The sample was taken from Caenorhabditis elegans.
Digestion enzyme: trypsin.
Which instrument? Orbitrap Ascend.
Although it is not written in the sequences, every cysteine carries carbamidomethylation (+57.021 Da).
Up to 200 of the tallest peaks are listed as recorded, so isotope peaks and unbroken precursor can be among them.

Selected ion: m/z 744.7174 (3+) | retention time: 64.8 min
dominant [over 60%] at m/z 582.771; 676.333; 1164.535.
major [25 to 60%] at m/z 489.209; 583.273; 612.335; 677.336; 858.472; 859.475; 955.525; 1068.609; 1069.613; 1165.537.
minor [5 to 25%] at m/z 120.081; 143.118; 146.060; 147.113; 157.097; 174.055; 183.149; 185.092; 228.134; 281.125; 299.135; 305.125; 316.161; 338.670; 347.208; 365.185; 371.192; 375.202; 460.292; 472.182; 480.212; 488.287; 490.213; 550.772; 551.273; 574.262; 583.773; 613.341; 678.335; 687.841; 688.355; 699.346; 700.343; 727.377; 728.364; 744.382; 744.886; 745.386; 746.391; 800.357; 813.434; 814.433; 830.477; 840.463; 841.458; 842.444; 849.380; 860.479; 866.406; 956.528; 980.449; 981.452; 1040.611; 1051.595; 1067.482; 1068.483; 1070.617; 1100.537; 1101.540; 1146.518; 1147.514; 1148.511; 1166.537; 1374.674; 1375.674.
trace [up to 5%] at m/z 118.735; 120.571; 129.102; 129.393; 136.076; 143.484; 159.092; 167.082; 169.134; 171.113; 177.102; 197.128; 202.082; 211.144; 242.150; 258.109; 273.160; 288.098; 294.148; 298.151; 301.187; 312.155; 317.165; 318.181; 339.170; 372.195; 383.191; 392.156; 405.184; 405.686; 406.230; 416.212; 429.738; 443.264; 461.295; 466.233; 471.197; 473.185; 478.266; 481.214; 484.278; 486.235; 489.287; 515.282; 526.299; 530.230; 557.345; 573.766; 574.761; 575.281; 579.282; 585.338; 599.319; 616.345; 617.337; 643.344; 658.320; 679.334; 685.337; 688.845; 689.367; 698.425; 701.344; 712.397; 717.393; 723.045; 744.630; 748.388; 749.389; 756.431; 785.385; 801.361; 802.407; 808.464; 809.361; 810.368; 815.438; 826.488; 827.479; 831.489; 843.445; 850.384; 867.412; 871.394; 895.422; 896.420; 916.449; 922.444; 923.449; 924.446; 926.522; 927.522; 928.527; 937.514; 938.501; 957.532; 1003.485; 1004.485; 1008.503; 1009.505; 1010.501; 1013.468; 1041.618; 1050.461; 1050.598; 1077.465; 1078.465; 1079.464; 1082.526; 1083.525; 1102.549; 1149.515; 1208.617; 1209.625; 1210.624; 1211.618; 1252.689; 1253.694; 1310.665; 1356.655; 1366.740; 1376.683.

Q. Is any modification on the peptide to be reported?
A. Yes, record oxidation to kynurenine on W14 and oxidation on M19.

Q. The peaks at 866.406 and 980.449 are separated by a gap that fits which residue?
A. The residue mass of asparagine (N) is 114.043, which matches the gap of 114.043.

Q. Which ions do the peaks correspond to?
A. [(147.113, "y1"), (294.148, "y2"), (365.185, "y3"), (480.212, "y4"), (579.282, "y5"), (676.333, "y6"), (338.670, "y6 2+"), (866.406, "y7"), (980.449, "y8"), (1067.482, "y9"), (1164.535, "y10"), (582.771, "y10 2+"), (1374.674, "y12"), (687.841, "y12 2+"), (171.113, "b2"), (228.134, "b3"), (375.202, "b4"), (488.287, "b5"), (616.345, "b6"), (858.472, "b8"), (955.525, "b9"), (1068.609, "b10"), (1252.689, "b12"), (1366.740, "b13"), (129.102, "y1-H2O"), (301.187, "y3-CH4SO"), (416.212, "y4-CH4SO"), (515.282, "y5-CH4SO"), (612.335, "y6-CH4SO"), (658.320, "y6-H2O"), (802.407, "y7-CH4SO"), (849.380, "y7-NH3"), (916.449, "y8-CH4SO"), (1003.485, "y9-CH4SO"), (1050.461, "y9-NH3"), (1100.537, "y10-CH4SO"), (1146.518, "y10-H2O"), (1147.514, "y10-NH3"), (550.772, "y10-CH4SO 2+"), (573.766, "y10-H2O 2+"), (574.262, "y10-NH3 2+"), (1310.665, "y12-CH4SO"), (1356.655, "y12-H2O"), (599.319, "b6-NH3"), (727.377, "b7-H2O"), (728.364, "b7-NH3"), (840.463, "b8-H2O"), (937.514, "b9-H2O"), (938.501, "b9-NH3"), (1050.598, "b10-H2O"), (143.118, "a2"), (347.208, "a4"), (460.292, "a5"), (830.477, "a8"), (1040.611, "a10"), (157.097, "PS-CO internal"), (167.082, "PS-H2O internal"), (169.134, "PV-CO internal"), (183.149, "IP-CO internal"), (185.092, "PS internal"), (197.128, "PV internal"), (202.082, "SN internal"), (211.144, "IP internal"), (242.150, "LQ internal"), (258.109, "QE internal"), (281.125, "PSN-H2O internal"), (299.135, "PSN internal"), (305.125, "NW[+3.9949] internal"), (312.155, "PVD internal"), (318.181, "LGF internal"), (371.192, "LQE internal"), (383.191, "PVDA internal"), (392.156, "SNW[+3.9949] internal"), (484.278, "LQEI internal"), (489.209, "PSNW[+3.9949] internal"), (530.230, "PVDAM[+15.9949] internal"), (699.346, "PIPSNW[+3.9949] internal"), (120.081, "immonium F"), (159.092, "immonium W"), (339.170, "y6 2+ iso1"), (372.195, "LQE internal iso1"), (461.295, "a5 iso1"), (481.214, "y4 iso1"), (489.287, "b5 iso1"), (490.213, "PSNW[+3.9949] internal iso1"), (551.273, "y10-CH4SO 2+ iso1"), (574.761, "y10-NH3 2+ iso1"), (583.273, "y10 2+ iso1"), (583.773, "y10 2+ iso2"), (613.341, "y6-CH4SO iso1"), (677.336, "y6 iso1"), (678.335, "y6 iso2"), (679.334, "y6 iso3"), (841.458, "b8-H2O iso1"), (850.384, "y7-NH3 iso1"), (859.475, "b8 iso1"), (860.479, "b8 iso2"), (867.412, "y7 iso1"), (956.528, "b9 iso1"), (957.532, "b9 iso2"), (981.452, "y8 iso1"), (1004.485, "y9-CH4SO iso1"), (1041.618, "a10 iso1"), (1051.595, "b10-H2O iso1"), (1068.483, "y9 iso1"), (1069.613, "b10 iso1"), (1070.617, "b10 iso2"), (1101.540, "y10-CH4SO iso1"), (1102.549, "y10-CH4SO iso2"), (1148.511, "y10-NH3 iso1"), (1149.515, "y10-NH3 iso2"), (1165.537, "y10 iso1"), (1166.537, "y10 iso2"), (1253.694, "b12 iso1"), (1375.674, "y12 iso1"), (1376.683, "y12 iso2")]

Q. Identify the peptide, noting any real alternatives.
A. GLGFLQEIPIPSNW[+3.9949]PVDAM[+15.9949]K [0.90]

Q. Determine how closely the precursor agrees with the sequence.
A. The error is +0.3 ppm relative to the theoretical m/z of 744.7172.

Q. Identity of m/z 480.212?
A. The peak at m/z 480.212 is y4: the last 4 residues (DAMK), charge 1+.

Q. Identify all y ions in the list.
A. y1, y2, y3, y4, y5, y6, y7, y8, y9, y10 and y12.